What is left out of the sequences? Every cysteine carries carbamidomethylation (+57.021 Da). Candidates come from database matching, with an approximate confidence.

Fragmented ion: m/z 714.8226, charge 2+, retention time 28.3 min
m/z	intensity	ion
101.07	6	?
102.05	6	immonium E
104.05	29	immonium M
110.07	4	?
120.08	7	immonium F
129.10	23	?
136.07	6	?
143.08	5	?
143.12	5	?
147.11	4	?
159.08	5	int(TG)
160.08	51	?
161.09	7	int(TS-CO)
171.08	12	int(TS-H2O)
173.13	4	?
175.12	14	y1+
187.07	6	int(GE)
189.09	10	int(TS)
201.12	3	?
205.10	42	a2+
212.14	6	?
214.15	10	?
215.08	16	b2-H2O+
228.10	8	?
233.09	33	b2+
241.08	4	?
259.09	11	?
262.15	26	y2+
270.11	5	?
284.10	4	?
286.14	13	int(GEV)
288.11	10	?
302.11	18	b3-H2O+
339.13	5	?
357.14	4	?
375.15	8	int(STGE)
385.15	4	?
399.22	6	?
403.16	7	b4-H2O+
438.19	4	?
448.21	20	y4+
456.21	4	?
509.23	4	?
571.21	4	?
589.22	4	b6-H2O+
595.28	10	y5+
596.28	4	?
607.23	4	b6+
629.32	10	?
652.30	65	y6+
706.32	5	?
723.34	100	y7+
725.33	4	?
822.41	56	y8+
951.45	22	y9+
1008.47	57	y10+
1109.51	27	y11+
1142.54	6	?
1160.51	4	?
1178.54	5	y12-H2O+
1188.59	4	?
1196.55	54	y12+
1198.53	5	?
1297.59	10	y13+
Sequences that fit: {"MTSTGEVAGFGESR": 0.99}
PTMs: none | Chemical formula: C58H93N17O23S | Theoretical neutral mass: 1427.6351 Da | Explained intensity: 74% | Bond coverage: 12 of 13 | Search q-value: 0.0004 | From protein: Multifunctional protein CAD (CAD, P27708) | Location: 1282-1295 | Organism: Homo sapiens | Measured neutral mass: 1427.631 Da

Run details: Material from Homo sapiens was analysed. Recorded for this sample: strain: HepG2; material: cell lysate; genotype: stable expression of FLAG-tagged CAD; treatment: pull-down with bait FLAG-CAD; extract: anti-FLAG M2 affinity purification, on-bead tryptic digest. Digestion of the proteins employed trypsin. Run on Q Exactive, fragmented with HCD.